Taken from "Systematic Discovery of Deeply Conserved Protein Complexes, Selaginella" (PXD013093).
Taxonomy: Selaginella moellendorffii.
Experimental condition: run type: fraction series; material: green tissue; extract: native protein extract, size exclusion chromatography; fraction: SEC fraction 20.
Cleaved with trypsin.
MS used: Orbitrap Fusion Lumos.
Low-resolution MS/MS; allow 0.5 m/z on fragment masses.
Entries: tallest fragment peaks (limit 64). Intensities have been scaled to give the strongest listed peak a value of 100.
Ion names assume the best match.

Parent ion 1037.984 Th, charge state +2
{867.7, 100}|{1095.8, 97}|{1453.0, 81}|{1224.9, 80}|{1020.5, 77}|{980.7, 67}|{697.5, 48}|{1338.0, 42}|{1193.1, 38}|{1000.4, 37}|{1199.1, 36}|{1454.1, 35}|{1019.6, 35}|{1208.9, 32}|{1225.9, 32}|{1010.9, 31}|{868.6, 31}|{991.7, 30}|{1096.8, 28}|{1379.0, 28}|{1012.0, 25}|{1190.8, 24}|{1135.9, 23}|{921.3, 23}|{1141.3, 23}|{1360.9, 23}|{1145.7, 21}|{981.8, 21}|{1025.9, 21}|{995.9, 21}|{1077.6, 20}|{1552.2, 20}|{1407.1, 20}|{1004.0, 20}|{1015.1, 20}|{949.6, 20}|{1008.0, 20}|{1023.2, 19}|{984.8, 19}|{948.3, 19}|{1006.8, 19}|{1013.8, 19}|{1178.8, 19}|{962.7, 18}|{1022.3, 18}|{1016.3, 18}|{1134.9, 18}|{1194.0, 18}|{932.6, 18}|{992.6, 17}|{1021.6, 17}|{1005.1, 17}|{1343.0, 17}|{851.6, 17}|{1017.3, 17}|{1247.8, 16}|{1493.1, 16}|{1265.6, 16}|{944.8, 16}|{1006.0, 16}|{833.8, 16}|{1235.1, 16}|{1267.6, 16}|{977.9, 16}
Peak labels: 697.5 = y5+ | 867.7 = y7+ +GI | 1224.9 = y10+ +EDL | 1338.0 = y11+ +L | 1453.0 = y12+ +D | 1552.2 = y13+ +V | 921.3 = y16++ +SSD | 851.6 = b8+ | 1208.9 = b11+ +EDL | 1379.0 = b13+ +GI | 1493.1 = b14+ +N | 962.7 = b9-H2O+ | 1190.8 = b11-H2O+ | 1247.8 = b12-H2O+ | 1360.9 = b13-H2O+ | 980.7 = b9+ or y8+ | 1095.8 = y9+ or b10+ | 868.6 = y7+ isotope | 1225.9 = y10+ isotope | 1454.1 = y12+ isotope
Peptide: SFSSDVDLEDLGINSYWK, probability 99%
Mods: none | Formula: C93H135N21O33 | Theoretical neutral mass: 2073.9531 Da | Matched intensity: 46% | Backbone bonds with an ion: 8 of 17 | Observed mass: 2073.953 Da | Order not shown by the fragments: S1-F2, S3-D5, E9-L11, G12-I13, S15-K18